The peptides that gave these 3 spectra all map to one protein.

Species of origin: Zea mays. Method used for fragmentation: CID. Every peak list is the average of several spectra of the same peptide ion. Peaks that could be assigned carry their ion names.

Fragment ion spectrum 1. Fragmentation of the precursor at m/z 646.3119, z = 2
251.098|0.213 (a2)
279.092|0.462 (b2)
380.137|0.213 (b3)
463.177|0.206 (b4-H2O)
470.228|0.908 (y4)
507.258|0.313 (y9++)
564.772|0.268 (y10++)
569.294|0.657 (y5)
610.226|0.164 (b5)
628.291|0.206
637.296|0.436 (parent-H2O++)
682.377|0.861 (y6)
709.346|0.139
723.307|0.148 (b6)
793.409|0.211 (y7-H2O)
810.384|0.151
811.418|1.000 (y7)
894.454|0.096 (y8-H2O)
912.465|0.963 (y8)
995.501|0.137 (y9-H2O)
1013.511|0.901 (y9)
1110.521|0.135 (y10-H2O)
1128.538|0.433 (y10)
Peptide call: YDTTELVHEGK
Conf.: confident

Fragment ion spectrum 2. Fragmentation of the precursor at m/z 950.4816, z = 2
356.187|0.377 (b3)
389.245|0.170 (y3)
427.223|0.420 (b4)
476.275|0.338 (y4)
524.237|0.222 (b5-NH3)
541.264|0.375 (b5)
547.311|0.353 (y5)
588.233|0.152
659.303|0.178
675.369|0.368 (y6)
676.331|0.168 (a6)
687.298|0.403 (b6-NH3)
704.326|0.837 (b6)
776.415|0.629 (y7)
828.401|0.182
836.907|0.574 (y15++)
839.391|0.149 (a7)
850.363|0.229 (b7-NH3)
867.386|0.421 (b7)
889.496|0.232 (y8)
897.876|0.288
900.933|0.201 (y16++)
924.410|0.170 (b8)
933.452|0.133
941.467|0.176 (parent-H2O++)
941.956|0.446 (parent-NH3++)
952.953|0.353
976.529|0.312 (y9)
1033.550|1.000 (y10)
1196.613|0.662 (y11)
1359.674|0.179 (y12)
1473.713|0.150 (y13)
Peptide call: VQQANYYGSLTQASTIR
Conf.: confident

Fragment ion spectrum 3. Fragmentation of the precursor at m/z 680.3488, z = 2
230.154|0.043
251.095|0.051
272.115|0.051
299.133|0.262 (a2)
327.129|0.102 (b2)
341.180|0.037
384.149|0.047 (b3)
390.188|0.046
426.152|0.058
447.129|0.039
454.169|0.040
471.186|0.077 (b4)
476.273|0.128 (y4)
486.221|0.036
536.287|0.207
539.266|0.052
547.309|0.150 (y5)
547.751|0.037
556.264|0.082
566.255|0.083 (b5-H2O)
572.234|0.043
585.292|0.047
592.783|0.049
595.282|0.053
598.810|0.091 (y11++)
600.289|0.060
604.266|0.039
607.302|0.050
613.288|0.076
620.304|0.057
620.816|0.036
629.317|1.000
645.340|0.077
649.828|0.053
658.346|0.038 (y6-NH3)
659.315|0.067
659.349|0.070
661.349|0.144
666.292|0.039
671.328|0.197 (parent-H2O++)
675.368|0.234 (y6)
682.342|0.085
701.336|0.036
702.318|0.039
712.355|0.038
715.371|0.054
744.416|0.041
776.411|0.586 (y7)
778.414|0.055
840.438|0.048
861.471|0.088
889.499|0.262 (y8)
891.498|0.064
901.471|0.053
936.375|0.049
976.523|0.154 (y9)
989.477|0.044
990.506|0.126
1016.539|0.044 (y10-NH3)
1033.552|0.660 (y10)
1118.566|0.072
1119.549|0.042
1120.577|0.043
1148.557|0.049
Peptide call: YYGSLTQASTIR
Conf.: confident

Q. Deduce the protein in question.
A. Inositol-3-phosphate synthase (Q9FPK7).

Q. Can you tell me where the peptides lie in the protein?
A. YDTTELVHEGK (26-36), VQQANYYGSLTQASTIR (96-112), YYGSLTQASTIR (101-112).

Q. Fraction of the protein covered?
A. Sequence coverage: 28/510 residues, 5%.